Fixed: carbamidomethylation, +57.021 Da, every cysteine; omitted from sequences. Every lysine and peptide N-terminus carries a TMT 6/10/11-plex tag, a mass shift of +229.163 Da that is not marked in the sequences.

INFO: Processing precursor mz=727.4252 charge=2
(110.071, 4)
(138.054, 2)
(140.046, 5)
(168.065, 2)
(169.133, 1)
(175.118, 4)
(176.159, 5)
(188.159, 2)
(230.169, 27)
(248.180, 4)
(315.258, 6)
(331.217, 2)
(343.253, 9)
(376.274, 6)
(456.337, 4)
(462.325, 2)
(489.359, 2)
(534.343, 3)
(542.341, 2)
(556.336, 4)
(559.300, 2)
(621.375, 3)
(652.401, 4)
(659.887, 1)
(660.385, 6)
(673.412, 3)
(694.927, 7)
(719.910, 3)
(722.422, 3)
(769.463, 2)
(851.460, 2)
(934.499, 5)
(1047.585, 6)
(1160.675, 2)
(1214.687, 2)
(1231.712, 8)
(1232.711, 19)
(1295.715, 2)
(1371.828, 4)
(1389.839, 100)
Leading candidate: ILM[Oxidation]ETSGTK
How sure: probable, 90%
Could also be: none close
Bonds covered: 7 of 8; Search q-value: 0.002; Protein: Coactosin-like protein (NEMVEDRAFT_v1g199483, A7RMX1); Location: 135-143; Protein's organism: Nematostella vectensis; Order taken from the database: G7-T8
Peak labels: tag ion 230.169, a1 315.258, b1 343.253, y1 376.274, b2 456.337, y3 534.343, y4 621.375, y5 722.422, b5-64 769.463, y6 851.460, y7-64 934.499, y8-64 1047.585

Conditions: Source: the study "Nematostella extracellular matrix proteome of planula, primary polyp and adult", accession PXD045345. The sample under study is from Nematostella vectensis. The sample: material: decellularized mesoglea (extracellular matrix). Proteins were proteolysed with trypsin. MS used: Q Exactive.